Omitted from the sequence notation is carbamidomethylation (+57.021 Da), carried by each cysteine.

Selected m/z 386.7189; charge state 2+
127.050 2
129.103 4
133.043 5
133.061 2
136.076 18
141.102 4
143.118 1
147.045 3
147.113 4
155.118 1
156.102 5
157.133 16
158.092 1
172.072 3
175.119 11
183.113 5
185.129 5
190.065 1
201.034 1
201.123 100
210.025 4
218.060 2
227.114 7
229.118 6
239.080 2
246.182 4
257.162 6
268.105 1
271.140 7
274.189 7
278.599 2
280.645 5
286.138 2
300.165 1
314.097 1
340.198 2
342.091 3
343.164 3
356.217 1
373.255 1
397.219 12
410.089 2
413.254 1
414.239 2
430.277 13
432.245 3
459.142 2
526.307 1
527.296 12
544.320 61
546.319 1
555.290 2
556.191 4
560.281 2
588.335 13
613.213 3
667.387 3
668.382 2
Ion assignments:
175.119  y1 +R
274.189  y2 +V
373.255  y3 +V
430.277  y4 +G
544.320  y5 +N
229.118  b2 +DI
343.164  b3 +N
158.092  y1-NH3
257.162  y2-NH3
413.254  y4-NH3
527.296  y5-NH3
201.123  a2
172.072  NG internal
271.140  NGV internal
Likeliest peptide: DINGVVR
Reliability: 0.98
Modifications: none
Theoretical neutral mass: 771.4239 Da
Precursor mass error: -0.8 ppm
Explained intensity: 58%
Backbone bonds with an ion: 5 of 6
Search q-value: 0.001
Precursor neutral mass: 771.423 Da

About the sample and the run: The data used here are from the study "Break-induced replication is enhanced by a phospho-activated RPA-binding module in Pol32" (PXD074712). Organisms in this study: Escherichia coli and Saccharomyces cerevisiae. Conditions of this sample: material: recombinant Trx-Pol32 RBM (aa 248-264) fusion protein expressed in E. coli; treatment: in vitro kinase reaction with TAP-tagged Cdc5. Protease for the digest: trypsin. The spectra come from Orbitrap Exploris 480, and fragmentation was by HCD.